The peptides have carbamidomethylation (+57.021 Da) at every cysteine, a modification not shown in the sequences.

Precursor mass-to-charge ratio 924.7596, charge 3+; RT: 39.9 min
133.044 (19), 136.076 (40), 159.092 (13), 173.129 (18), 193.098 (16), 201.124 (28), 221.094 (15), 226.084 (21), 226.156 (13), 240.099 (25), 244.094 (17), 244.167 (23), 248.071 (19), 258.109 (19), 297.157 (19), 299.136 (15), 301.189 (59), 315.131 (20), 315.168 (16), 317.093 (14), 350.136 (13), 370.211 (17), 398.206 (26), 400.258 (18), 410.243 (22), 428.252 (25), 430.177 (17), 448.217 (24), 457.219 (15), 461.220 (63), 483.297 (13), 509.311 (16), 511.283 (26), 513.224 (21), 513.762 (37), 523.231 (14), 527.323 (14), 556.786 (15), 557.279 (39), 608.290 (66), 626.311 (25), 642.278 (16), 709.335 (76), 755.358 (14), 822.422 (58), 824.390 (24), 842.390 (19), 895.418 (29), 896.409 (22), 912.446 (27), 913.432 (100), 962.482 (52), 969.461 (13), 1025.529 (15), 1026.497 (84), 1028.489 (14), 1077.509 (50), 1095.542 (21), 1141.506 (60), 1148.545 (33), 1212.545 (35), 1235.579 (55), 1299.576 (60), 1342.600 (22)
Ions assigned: y2 at 244.167; y3 at 301.189; y4 at 461.220; y5 at 608.290; y6 at 709.335; y7 at 822.422; y8 at 969.461; y10 at 1141.506; y11 at 1212.545; y12 at 1299.576; b5 at 511.283; b6 at 626.311; b7 at 755.358; b8 at 842.390; b9 at 913.432; y2-H2O at 226.156; y9-CH4SO at 962.482; y10-CH4SO at 1077.509; y11-CH4SO at 1148.545; y12-CH4SO at 1235.579; b8-H2O at 824.390; b9-H2O at 895.418; b9-NH3 at 896.409; b11-H2O at 1095.542; b13-H2O at 1342.600; a5 at 483.297; internal LS-CO at 173.129; internal LS at 201.124; internal ADG at 244.094; internal SC at 248.071; internal PSN at 299.136; internal PSNV at 398.206; internal PSNVDQ(deam) at 642.278; imm C(cam) at 133.044
Call: LPSNVDQ(deam)SALSCSLSADGM(ox)LTFCGPK
Conf.: highly likely, 90%
Runners-up: LPSN(deam)VDQSALSCSLSADGM(ox)LTFCGPK [less likely, 5%]
Localization is not certain.
Modifications: deamidation on Q7 and oxidation on M19; Calculated monoisotopic mass: 2771.2452 Da; Precursor mass error: +4.2 ppm; Share of listed intensity explained: 64%; Bond coverage: 15 of 25; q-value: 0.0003; Taxon: Homo sapiens; Precursor neutral mass: 2771.257 Da; Residues the ladder does not order: L1-V5, L10-L14, D17-G18, P25-K26

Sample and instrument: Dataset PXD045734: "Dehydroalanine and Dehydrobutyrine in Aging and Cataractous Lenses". This one is from Homo sapiens. Cleaved with trypsin. Mass spectrometer Q Exactive, fragmentation HCD.